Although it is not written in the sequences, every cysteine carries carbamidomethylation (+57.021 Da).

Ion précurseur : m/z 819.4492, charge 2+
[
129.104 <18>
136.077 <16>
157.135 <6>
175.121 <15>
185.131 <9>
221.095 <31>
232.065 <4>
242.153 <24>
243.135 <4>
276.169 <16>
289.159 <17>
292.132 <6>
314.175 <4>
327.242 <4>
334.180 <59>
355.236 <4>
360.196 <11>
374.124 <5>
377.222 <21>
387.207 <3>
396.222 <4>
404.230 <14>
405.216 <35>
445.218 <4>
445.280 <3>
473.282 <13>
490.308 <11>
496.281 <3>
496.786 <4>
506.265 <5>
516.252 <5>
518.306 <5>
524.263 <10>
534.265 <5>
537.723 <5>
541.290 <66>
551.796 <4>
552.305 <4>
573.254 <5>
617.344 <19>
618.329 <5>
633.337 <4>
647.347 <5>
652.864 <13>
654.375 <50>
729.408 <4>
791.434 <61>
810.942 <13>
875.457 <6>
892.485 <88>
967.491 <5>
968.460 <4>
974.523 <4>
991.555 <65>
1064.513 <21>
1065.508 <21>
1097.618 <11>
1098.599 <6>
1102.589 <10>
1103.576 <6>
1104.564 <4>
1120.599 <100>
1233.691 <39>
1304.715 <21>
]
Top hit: YGLAIEVTHLHQTR
Probability: 99%
PTMs: none
Chemical formula: C73H116N22O21
Precursor error: +9.3 ppm
Bond coverage: 12 of 13
Measured neutral mass: 1636.884 Da
Peak identities:
175.12 y1
276.17 y2
404.23 y3
541.29 y4
654.38 y5
791.43 y6
892.49 y7
991.56 y8
496.28 y8²⁺
1120.60 y9
1233.69 y10
617.34 y10²⁺
1304.72 y11
652.86 y11²⁺
221.10 b2
334.18 b3
405.22 b4
518.31 b5
647.35 b6
1097.62 b10
524.26 y4-NH3
875.46 y7-NH3
974.52 y8-NH3
1102.59 y9-H2O
1103.58 y9-NH3
551.80 y9-H2O²⁺
729.41 y13-NH3²⁺
387.21 b4-H2O
377.22 a4
490.31 a5
810.94 p-NH3²⁺
157.14 internal-LA-CO
185.13 internal-LA
242.15 internal-GLA
243.14 internal-IE
314.18 internal-AIE
355.24 internal-GLAI
136.08 Y immonium
496.79 y8²⁺ 13C

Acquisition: Sample origin: Homo sapiens. Precursor fragmentation: HCD.